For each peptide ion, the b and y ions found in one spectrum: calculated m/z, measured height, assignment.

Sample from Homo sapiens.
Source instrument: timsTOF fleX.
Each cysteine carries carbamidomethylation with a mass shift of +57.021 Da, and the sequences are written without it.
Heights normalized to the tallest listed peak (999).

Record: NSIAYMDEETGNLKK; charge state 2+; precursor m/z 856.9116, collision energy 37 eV
315.166 968 b3
386.203 827 b4
660.404 671 y6
680.307 343 b6
795.334 999 b7
1033.516 656 y9
1164.557 359 y10
1327.620 312 y11
1398.657 562 y12

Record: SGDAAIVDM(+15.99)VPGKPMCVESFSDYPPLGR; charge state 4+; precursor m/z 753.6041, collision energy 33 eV
260.088 434 b3
270.169 642 y5++
331.125 256 b4
345.224 309 y3
351.700 440 y6++
402.162 416 b5
442.277 256 y4
515.246 339 b6
539.330 975 y5
614.314 583 b7
634.301 387 y11++
702.393 523 y6
729.341 184 b8
817.420 999 y7
872.907 446 b17++
876.377 149 b9
904.452 399 y8
937.428 410 b18++
975.445 149 b10
980.944 315 b19++
1018.982 375 y18++
1051.521 375 y9
1068.516 65 y19++
1072.498 262 b11
1138.553 89 y10
1155.508 363 b22++
1199.547 190 y21++
1237.040 238 b23++
1257.614 416 b13
1267.595 262 y11

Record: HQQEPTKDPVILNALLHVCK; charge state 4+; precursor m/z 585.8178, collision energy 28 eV
394.183 312 b3
406.212 741 y3
477.763 765 y8++
482.728 999 b8++
523.226 492 b4
531.254 484 b9++
534.305 460 y9++
543.271 211 y4
580.788 86 b10++
637.330 827 b11++
656.355 851 y5
688.908 421 y12++
693.872 382 b12++
721.326 226 b6
750.894 234 b13++
769.439 507 y6
840.476 187 y7
954.519 219 y8
964.448 273 b8
1067.603 148 y9

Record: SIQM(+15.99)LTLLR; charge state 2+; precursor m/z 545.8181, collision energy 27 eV
329.182 707 b3
401.287 244 y3
476.217 353 b4
502.335 634 y4
615.419 670 y5
762.454 999 y6
890.513 634 y7

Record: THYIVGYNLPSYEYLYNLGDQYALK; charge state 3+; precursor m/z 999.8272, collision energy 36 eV
494.297 466 y4
515.261 344 b4
614.330 533 b5
622.356 355 y5
671.351 244 b6
737.383 710 y6
769.370 988 b13++
794.404 999 y7
795.396 488 y13++
834.414 644 b7
850.901 655 b14++
876.928 100 y14++
907.443 833 b15++
907.488 633 y8
948.457 677 b8
968.970 644 y16++
988.975 500 b16++
1021.531 666 y9
1025.512 688 y17++
1045.997 100 b17++
1061.542 588 b9
1102.539 444 b18++
1131.049 444 b19++
1184.595 222 y10
1298.652 566 y22++
1408.690 300 b12